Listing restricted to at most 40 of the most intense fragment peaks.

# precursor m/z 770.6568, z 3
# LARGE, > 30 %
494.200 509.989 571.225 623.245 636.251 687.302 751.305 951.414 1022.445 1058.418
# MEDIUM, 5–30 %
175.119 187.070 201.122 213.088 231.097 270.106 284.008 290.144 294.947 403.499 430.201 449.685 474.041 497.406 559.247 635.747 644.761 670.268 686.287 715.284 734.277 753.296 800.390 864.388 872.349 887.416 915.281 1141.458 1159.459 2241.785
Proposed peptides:
1) SNFHEAGEGETEASLQEGM[Oxidation]DR	0.99
Formula: C92H140N28O40S; Calculated monoisotopic mass: 2308.9502 Da; Error: -0.7 ppm; Cleavages seen: 12 of 20; Protein match: Hyaluronan synthase 3 (HAS3, O00219); Organism: Homo sapiens; Stretches of unproven order: S1-A6, G7-E8, G9-E10, G18-M19
Peak labels: 175.119 (y(1)); 187.070 (internal GE); 201.122 (internal SL); 213.088 (internal ET-H2O); 231.097 (internal ET); 290.144 (y(2)); 430.201 (y(4)-CH4SO); 494.200 (y(4)); 559.247 (y(5)-CH4SO); 571.225 (b(11)-H2O 2+); 623.245 (y(5)); 635.747 (b(12)-H2O 2+); 636.251 (b(12)-NH3 2+); 644.761 (b(12) 2+); 686.287 (b(6)); 687.302 (y(6)-CH4SO); 715.284 (b(14)-NH3 2+); 734.277 (y(6)-NH3); 751.305 (y(6)); 800.390 (y(7)-CH4SO); 864.388 (y(7)); 872.349 (b(8)); 887.416 (y(8)-CH4SO); 951.414 (y(8)); 1022.445 (y(9)); 1058.418 (b(10)); 1141.458 (b(11)-H2O); 1159.459 (b(11))

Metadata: Sampled organism(s): Homo sapiens. Peptides were generated by digestion with trypsin. Fragmentation used: HCD.